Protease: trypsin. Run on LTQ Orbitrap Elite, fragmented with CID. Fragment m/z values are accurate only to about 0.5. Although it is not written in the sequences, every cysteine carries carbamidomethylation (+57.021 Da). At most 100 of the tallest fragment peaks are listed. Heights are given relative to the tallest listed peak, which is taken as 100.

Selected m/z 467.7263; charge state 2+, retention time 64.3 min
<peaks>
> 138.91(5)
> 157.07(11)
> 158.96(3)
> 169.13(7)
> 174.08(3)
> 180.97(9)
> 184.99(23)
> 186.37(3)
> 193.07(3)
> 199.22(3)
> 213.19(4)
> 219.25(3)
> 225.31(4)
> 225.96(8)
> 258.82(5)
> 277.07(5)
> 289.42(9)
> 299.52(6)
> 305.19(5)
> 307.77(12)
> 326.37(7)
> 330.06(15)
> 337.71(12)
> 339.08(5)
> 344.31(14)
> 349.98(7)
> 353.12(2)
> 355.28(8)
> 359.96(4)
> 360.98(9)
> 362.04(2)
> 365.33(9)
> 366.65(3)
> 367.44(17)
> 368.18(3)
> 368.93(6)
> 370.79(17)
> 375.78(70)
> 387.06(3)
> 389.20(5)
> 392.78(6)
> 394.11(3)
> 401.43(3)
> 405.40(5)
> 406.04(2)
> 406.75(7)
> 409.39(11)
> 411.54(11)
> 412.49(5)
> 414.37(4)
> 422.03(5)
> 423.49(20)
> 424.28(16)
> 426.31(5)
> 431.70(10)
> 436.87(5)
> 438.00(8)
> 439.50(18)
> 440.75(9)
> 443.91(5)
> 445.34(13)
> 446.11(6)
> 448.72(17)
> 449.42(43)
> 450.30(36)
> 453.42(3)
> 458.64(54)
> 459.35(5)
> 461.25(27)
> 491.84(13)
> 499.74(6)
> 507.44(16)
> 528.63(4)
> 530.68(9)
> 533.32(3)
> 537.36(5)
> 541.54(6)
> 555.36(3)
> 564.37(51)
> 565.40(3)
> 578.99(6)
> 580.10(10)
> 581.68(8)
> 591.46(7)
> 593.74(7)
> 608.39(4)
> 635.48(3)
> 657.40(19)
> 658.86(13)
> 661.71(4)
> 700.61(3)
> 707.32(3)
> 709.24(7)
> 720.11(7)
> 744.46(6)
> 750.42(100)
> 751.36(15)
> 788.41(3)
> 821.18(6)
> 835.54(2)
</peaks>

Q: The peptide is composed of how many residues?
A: Length: 8 residues.

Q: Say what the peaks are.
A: {"a2": 157.07, "b2": 184.99, "y6^2": 375.78, "y7^2": 411.54, "parent-H2O^2": 458.64, "y4": 507.44, "y5": 564.37, "y5 iso1": 565.40, "y6": 750.42, "y6 iso1": 751.36, "b7": 788.41}

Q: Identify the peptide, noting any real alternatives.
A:
  IAWGAECK (prob. 98%)

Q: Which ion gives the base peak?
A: The peak at m/z 750.42 belongs to y6, i.e. the last 6 residues (WGAECK), charge 1+.

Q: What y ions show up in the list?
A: y4, y5, y6 and y7.

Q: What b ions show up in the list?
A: b2 and b7.